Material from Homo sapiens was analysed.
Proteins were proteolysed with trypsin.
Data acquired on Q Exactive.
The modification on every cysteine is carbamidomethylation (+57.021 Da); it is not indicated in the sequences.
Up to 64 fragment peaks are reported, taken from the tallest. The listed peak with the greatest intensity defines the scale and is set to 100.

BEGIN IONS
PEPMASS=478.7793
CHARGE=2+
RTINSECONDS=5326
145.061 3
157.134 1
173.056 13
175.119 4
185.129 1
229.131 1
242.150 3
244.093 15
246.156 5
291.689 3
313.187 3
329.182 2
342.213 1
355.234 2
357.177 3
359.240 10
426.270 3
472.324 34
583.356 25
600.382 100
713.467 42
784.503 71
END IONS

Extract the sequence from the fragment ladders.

At charge 2+, a precursor m/z of 478.7793 gives a neutral mass of 955.544 Da.

y ladder (C-terminus first), start = water + proton (19.018):
y1 175.119: +156.101 = R
y2 246.156: +71.037 = A
y3 359.240: +113.084 = L/I
y4 472.324: +113.084 = L/I
y5 600.382: +128.058 = Q
y6 713.467: +113.085 = L/I
y7 784.503: +71.036 = A
Interval from the last y ion to the full peptide (MH+): 172.05 = possibly D + G

b ions read from the N-terminal end; the starting point is a proton (1.007):
b? 173.056: +172.049 = possibly D + G
b? 244.093: +71.037 = A
b? 357.177: +113.084 = L/I

Sequence with mass gaps: [172.049 Da]ALQLLAR. Each L may be isoleucine.

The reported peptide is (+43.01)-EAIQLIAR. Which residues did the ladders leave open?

172.049 Da is (+43.01)-E, whose residues add up to 172.048.
Its calculated mass is 955.545 Da, and the precursor gives 955.544.

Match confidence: very likely, 90%
What each peak is: y1 (175.119) | y2 (246.156) | y3 (359.240) | y4 (472.324) | y5 (600.382) | y6 (713.467) | y7 (784.503) | b1 (173.056) | b2 (244.093) | b3 (357.177) | y2-17 (229.131) | y3-17 (342.213) | y5-17 (583.356) | a1 (145.061) | a3 (329.182) | internal-AI-28 (157.134) | internal-AI (185.129) | internal-IQ (242.150) | internal-AIQ (313.187) | internal-IQL (355.234) | internal-AIQL (426.270)